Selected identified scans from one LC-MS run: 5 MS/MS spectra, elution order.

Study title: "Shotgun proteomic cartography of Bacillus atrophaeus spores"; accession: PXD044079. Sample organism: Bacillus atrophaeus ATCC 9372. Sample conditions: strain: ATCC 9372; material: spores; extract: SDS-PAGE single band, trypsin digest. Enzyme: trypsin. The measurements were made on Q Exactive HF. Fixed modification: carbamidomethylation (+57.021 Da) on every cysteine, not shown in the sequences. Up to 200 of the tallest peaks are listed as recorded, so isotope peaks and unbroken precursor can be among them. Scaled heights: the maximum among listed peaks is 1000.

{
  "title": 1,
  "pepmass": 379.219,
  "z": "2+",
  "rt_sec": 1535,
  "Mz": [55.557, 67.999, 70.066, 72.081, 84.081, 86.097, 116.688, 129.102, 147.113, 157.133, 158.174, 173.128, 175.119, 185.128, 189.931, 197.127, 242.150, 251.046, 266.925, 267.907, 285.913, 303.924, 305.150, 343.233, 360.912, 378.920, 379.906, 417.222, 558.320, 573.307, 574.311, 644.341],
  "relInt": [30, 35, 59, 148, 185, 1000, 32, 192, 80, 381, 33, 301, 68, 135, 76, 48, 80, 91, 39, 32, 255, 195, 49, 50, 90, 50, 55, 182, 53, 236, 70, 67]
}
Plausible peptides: {"LAGVNAGR": "very high"}
Protein's organism: Bacillus atrophaeus
Peak labels: imm. L/I = 86.097, a2 = 157.133, y6 = 573.307, y4 = 417.222, imm. V = 72.081, b2 = 185.128, b3 = 242.150, y6 M+1 = 574.311, y1 = 175.119, y7 = 644.341

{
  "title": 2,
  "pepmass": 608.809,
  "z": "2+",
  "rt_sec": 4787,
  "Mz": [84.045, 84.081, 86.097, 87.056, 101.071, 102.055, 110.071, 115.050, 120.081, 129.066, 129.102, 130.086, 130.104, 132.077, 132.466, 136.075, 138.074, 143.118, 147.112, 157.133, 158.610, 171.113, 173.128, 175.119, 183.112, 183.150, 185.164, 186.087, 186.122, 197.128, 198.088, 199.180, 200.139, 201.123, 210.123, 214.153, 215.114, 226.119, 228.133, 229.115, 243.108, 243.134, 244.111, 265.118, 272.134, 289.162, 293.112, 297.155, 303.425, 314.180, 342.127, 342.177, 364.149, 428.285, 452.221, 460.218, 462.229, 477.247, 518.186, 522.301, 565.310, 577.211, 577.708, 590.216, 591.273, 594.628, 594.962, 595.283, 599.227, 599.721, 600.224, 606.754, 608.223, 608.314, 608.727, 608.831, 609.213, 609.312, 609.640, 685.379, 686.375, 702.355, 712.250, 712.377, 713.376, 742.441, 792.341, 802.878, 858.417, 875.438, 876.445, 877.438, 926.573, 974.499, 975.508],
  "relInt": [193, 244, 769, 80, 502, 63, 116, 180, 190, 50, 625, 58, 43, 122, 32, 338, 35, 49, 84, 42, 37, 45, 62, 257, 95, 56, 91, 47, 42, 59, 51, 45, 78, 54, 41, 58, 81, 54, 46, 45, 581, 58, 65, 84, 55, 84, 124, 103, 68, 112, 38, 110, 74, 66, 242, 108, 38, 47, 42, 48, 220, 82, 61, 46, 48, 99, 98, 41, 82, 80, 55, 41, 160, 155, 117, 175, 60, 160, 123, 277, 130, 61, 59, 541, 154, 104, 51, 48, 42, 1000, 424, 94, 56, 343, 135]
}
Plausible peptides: {"GGQVYFLYNR": "very high"}
Protein's organism: Bacillus atrophaeus
Peak labels: y6 = 875.438, imm. L/I = 86.097, b3 = 243.108, y5 = 712.377, imm. Q = 101.071, y6 M+1 = 876.445, y7 = 974.499, imm. Y = 136.075, y1 = 175.119, y3 = 452.221, y4 = 565.310, imm. Q-NH3 = 84.045, imm. F = 120.081, b2 = 115.050, y5 M+1 = 713.376, y7 M+1 = 975.508, a4 = 314.180, b4 = 342.177, y2 = 289.162, a3 = 215.114, a2 = 87.056, QV-CO internal = 200.139, b3 M+1 = 244.111, y2-NH3 = 272.134, GQ internal = 186.087, QV internal = 228.133, y6-NH3 = 858.417

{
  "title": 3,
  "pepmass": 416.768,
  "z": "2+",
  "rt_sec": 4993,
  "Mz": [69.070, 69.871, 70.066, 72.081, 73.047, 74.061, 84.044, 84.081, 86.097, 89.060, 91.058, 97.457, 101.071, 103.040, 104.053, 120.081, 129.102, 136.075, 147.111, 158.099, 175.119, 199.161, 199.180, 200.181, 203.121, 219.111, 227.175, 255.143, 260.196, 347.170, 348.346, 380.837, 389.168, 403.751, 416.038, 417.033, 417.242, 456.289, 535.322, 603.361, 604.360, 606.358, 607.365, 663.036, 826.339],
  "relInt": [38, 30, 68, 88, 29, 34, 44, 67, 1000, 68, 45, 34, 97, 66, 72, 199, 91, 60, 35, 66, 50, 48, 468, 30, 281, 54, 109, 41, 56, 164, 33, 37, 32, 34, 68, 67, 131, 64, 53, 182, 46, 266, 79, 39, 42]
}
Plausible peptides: {"LIAFQLK": "high"}
Protein's organism: Bacillus atrophaeus
Peak labels: imm. L/I = 86.097, a2 = 199.180, y5 = 606.358, imm. F = 120.081, AFQ internal = 347.170, b2 = 227.175, imm. Q = 101.071, y1-H2O = 129.102, y5 M+1 = 607.365, imm. K-NH3 = 84.081, y2 = 260.196, AF internal = 219.111, y4 = 535.322, imm. Q-NH3 = 84.044, y1 = 147.111, a2 M+1 = 200.181

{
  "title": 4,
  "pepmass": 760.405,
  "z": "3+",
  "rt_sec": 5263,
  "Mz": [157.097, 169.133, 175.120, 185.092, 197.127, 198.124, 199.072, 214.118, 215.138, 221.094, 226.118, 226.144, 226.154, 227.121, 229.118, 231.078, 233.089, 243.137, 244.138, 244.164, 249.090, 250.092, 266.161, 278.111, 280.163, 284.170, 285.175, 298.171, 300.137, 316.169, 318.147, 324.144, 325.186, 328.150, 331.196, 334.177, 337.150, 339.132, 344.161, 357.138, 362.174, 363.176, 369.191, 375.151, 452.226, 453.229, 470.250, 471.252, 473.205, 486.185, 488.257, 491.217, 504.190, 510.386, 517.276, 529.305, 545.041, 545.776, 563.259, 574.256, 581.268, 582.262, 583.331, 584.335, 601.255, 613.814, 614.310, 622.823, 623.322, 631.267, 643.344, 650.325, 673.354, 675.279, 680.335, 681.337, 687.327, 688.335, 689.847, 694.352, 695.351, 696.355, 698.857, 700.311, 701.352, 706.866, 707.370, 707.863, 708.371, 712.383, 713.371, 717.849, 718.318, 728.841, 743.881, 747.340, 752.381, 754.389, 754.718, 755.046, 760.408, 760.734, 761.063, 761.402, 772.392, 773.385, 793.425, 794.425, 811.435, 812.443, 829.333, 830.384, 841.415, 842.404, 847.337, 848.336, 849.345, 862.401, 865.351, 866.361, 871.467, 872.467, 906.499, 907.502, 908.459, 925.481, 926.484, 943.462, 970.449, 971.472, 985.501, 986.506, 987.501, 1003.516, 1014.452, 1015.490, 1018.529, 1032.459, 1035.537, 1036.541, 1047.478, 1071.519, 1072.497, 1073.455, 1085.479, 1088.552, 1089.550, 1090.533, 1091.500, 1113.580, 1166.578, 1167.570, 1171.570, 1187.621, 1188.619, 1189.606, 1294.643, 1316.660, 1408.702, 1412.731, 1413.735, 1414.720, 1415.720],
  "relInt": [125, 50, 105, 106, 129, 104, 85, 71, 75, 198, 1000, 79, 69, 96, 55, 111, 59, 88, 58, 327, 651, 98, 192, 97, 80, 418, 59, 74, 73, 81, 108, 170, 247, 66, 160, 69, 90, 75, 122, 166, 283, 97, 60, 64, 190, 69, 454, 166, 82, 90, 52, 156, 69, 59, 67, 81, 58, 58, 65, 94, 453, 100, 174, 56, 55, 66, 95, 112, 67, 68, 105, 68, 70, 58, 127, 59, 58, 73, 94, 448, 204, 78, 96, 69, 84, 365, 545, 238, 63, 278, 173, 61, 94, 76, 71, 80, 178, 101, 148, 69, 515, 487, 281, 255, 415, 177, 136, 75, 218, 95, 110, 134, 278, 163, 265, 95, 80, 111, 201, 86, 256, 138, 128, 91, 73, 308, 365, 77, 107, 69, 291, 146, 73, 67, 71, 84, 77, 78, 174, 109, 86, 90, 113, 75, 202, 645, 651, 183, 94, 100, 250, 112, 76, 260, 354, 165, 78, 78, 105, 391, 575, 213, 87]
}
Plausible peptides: {"RSLATNEVNKMEILYWSPK": "high"}
Protein's organism: Bacillus atrophaeus
Peak labels: b7 = 772.392, y15++ = 926.484, y2 = 244.164, b9 = 985.501, b8 = 871.467, y9 = 1166.578, y8 = 1035.537, y3 = 331.196, b9 M+1 = 986.506, b8 M+1 = 872.467, y6 = 793.425, y7 = 906.499, y5 = 680.335, y3-H2O++ = 157.097, b11++ = 622.823, y8 M+1 = 1036.541, b6 = 643.344, y11 = 1408.702, y12++ = 754.389, b10 = 1113.580, b11-NH3++ = 614.310, y7 M+1 = 907.502, b5 = 529.305, b17++ = 1018.529, y6 M+1 = 794.425, b9 M+2 = 987.501, b13++ = 743.881, y2-H2O = 226.154, b11++ M+1 = 623.322, y4 = 517.276, b11-H2O++ = 613.814, y5 M+1 = 681.337
Likely also present: M(ox)TIETGSEPQVYNVEIWHK (3+, m/z 759.70): b2 = 249.090, y2 = 284.170, b3 = 362.174, y3 = 470.250, b4 = 491.217, y4 = 583.331, b8 = 865.351, y7 = 925.481, y8 = 1088.552, y9 = 1187.621, y11 = 1412.731

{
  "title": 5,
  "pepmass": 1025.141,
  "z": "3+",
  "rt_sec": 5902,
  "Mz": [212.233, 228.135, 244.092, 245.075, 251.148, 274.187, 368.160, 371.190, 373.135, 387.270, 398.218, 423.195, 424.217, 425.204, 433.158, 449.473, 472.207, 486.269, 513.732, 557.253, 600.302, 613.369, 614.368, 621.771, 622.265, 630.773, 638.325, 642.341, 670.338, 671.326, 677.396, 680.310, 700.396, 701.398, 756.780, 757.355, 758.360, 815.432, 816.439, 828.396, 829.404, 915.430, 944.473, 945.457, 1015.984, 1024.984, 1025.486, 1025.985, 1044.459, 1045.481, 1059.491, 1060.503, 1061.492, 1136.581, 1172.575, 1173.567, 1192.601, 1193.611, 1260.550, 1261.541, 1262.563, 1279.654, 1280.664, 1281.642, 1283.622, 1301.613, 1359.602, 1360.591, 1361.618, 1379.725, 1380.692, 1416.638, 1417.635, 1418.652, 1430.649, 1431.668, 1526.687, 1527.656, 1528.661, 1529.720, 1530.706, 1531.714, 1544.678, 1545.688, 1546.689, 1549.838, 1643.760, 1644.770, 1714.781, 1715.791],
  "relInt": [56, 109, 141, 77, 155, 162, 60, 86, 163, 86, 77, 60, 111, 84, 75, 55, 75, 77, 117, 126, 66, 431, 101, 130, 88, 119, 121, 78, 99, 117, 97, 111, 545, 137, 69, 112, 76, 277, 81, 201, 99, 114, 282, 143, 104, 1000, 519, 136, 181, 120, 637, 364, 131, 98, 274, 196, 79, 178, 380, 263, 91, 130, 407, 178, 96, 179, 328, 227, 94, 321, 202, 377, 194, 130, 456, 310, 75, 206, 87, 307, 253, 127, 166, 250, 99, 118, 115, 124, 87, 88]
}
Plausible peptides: {"HLFTNGSASETDVAVQDEIDEDSPEIVR": "high"}
Protein's organism: Bacillus atrophaeus
Peak labels: y9 = 1059.491, y6 = 700.396, b14 = 1430.649, y5 = 613.369, b12 = 1260.550, y12 = 1416.638, y9 M+1 = 1060.503, b13 = 1359.602, b15 = 1529.720, y8 = 944.473, y7 = 815.432, y10 = 1172.575, y13 M+1 = 1545.688, y13-NH3 = 1527.656, b8 = 828.396, y12 M+1 = 1417.635, b10 = 1044.459, y11 = 1301.613, y13 = 1544.678, QDE internal = 373.135, y2 = 274.187, b2 = 251.148, QD internal = 244.092, y6 M+1 = 701.398, b12-H2O++ = 621.771, y14 M+1 = 1644.770, b12++ = 630.773, b10-H2O++ = 513.732, y14 = 1643.760, b9 = 915.430, b7 = 757.355, b13++ = 680.310, VQ internal = 228.135, y5 M+1 = 614.368, b6 = 670.338, b8 M+1 = 829.404, y13 M+2 = 1546.689, y11-H2O = 1283.622, y15 M+1 = 1715.791, y15 = 1714.781, y13-NH3 M+1 = 1528.661, y3 = 387.270, y7 M+1 = 816.439, DE internal = 245.075, b3 = 398.218, b7 M+1 = 758.360, SETD internal = 433.158, y13-H2O = 1526.687